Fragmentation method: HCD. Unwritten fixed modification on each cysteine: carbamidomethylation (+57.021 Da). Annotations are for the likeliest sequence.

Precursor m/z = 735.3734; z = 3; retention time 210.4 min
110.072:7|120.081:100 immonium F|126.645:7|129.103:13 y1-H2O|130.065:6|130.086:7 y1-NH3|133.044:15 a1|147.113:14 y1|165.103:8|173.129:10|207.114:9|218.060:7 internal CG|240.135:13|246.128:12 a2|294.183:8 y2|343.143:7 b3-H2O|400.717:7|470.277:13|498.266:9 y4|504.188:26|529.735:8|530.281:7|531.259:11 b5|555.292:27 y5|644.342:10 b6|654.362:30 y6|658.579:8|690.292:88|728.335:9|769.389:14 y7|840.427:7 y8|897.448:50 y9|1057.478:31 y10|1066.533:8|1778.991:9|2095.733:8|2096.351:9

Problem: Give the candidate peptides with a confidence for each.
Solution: {"CLSLGLVGLSFCGADVGGFFK": "confident, 99%"}

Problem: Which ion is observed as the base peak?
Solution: For m/z 120.081, the assignment is immonium F: the immonium ion of phenylalanine.

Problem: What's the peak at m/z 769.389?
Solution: That's y7 at m/z 769.389, in other words the last 7 residues (DVGGFFK), charge 1+.

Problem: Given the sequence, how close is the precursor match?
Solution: Expected m/z 735.3675; deviation +8.1 ppm.